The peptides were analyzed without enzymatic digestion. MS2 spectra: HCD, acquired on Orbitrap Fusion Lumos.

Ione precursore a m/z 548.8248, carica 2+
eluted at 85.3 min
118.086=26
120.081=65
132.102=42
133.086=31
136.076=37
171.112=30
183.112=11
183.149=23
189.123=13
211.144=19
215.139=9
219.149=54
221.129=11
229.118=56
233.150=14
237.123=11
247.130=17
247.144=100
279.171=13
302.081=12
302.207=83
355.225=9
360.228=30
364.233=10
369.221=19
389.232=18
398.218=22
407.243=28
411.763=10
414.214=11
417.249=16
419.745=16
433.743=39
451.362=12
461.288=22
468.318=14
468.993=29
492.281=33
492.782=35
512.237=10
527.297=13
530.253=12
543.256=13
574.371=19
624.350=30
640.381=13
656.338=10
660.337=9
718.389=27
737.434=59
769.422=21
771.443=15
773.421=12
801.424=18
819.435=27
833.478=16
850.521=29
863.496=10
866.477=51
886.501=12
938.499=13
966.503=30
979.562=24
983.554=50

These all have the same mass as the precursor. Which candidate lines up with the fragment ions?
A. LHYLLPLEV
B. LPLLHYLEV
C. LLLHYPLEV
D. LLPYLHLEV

Option B: LPLLHYLEV. Matched b and y ions by option: 11 for A, 13 for B, 9 for C and 9 for D.

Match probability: 99%
Peaks accounted for: {"y(1)": 118.086, "immonium Y": 136.076, "a(2)": 183.149, "b(2)": 211.144, "y(2)-H2O": 229.118, "y(2)": 247.130, "int LLH": 364.233, "b(6)^2": 369.221, "int LHY": 414.214, "int PLLH": 461.288, "y(8)^2": 492.281, "y(8)^2 13C": 492.782, "int LLHY": 527.297, "int HYLE": 543.256, "b(5)": 574.371, "int PLLHY": 624.350, "y(5)": 660.337, "b(6)": 737.434, "y(6)": 773.421, "b(7)": 850.521, "y(7)": 886.501, "b(8)": 979.562, "y(8)": 983.554}